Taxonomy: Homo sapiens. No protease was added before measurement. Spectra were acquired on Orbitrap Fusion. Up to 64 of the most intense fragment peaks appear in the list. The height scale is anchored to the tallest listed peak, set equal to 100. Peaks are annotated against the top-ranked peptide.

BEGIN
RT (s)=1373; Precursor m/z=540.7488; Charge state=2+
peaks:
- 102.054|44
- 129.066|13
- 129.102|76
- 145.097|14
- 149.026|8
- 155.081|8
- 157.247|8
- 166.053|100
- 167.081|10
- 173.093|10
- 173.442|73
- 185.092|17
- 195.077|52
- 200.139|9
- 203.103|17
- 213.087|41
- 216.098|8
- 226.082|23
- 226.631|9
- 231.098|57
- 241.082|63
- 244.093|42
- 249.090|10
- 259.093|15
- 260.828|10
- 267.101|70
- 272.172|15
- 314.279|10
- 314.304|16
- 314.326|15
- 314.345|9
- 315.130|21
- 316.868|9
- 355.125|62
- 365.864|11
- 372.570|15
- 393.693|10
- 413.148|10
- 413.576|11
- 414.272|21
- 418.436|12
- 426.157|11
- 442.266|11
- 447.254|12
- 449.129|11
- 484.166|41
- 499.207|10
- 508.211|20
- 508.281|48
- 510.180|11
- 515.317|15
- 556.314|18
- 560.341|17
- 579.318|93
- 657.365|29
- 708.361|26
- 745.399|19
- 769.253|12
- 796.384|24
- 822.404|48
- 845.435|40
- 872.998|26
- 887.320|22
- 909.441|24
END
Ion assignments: a1 at 102.054 | y1 at 166.053 | internal AK at 200.139 | y2-CH4SO at 203.103 | internal EN-CO at 216.098 | internal EN-H2O at 226.082 | a2 at 231.098 | b2-H2O at 241.082 | internal EN at 244.093 | y2-H2O at 249.090 | b2 at 259.093 | y2 at 267.101 | internal NEA at 315.130 | b3-H2O at 355.125 | internal AKLT at 414.272 | internal EAKL at 442.266 | b4-H2O at 484.166 | y4 at 508.281 | y5-CH4SO at 515.317 | y5 at 579.318 | y6 at 708.361 | b7-H2O at 796.384 | y7 at 822.404
Candidate: EENEAKLTM(+15.99)
Reliability: 0.99
Elemental formula: C43H73N11O19S; Precursor mass error: +2.4 ppm; Backbone bonds with an ion: 6 of 8; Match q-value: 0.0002; Protein: Early endosome antigen 1 (EEA1, Q15075); Protein positions: 1233-1241; Order taken from the database: K6-L7